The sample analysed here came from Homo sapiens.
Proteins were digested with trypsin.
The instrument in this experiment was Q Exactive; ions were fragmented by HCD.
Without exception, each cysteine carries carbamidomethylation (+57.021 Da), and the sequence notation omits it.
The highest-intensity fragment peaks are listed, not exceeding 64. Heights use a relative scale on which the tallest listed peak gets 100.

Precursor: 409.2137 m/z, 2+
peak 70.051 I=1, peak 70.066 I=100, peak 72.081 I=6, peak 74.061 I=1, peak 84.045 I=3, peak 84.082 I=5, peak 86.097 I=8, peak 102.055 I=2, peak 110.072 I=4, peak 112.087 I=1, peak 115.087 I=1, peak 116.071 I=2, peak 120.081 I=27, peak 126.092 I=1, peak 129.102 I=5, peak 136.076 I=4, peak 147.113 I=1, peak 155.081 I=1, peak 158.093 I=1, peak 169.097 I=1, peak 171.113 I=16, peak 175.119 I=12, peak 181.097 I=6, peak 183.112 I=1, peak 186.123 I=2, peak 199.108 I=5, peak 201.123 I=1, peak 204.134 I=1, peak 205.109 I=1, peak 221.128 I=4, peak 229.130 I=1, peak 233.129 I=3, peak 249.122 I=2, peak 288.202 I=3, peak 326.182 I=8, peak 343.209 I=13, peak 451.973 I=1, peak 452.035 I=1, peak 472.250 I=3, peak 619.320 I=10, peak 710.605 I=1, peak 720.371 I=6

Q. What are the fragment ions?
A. y1 175.119, y3 343.209, y4 472.250, y5 619.320, y6 720.371, b2 199.108, y1-NH3 158.093, y2-NH3 229.130, y3-NH3 326.182, b2-H2O 181.097, a2 171.113, internal PA 169.097, internal TF-CO 221.128, internal TF 249.122, Imm-P 70.066, Imm-T 74.061, Imm-E-H2O 84.045, Imm-E 102.055, Imm-R-NH3 112.087, Imm-F 120.081

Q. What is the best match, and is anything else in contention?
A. PTFEPAR, 0.99